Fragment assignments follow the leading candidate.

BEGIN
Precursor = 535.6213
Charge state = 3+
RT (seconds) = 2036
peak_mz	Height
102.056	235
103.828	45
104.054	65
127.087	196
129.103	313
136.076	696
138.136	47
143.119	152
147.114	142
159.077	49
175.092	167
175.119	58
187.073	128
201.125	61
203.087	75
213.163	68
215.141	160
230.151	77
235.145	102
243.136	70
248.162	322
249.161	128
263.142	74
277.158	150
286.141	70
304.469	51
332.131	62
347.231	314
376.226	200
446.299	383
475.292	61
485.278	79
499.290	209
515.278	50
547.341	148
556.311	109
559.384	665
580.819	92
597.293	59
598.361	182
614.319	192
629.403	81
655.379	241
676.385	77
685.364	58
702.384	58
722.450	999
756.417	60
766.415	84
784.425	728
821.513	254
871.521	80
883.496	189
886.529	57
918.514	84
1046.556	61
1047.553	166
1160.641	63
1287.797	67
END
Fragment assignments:
y(1) 175.119
y(4) 547.341
y(5) 676.385
y(7) 918.514
y(8) 1047.553
y(9) 1160.641
y(9)++ 580.819
b(2) 203.087
b(3) 332.131
y(8)-H2O++ 515.278
a(2) 175.092
imm(E) 102.056
imm(M) 104.054
Peptide: AMEIIEELEPFKR
ID confidence: good, 90%
Formula: C72H117N17O22S | Bonds covered: 8 of 12 | Protein: aminodeoxychorismate synthase (DEACI_1827, A0A8S0WNA5) | Location: 599-611 | Measured neutral mass: 1603.842 Da | Residues whose order the peaks leave open: A1-M2, E7-L8, P10-K12
Another precursor seems to contribute: GLKAEVGEVYLVVTK, charge 3, m/z 535.65; its peaks: y(1) 147.114, y(2) 248.162, y(3) 347.231, y(4) 446.299, b(5) 499.290, y(5) 559.384, b(6) 598.361, y(6) 722.450, b(8) 784.425, b(9) 883.496, b(10) 1046.556

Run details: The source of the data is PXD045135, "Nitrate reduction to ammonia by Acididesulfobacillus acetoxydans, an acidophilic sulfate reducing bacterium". Taxonomy: Acididesulfobacillus acetoxydans. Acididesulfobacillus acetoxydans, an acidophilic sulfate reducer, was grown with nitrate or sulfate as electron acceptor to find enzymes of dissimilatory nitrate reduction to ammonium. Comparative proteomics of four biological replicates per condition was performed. Conditions of this sample: strain: DSM 29876; material: cells; medium: anoxic basal medium with glycerol and yeast extract; time: mid-exponential phase; treatment: nitrate as electron acceptor (20 mM nitrate). Cleaved with trypsin. Instrument: Orbitrap Exploris 480, HCD.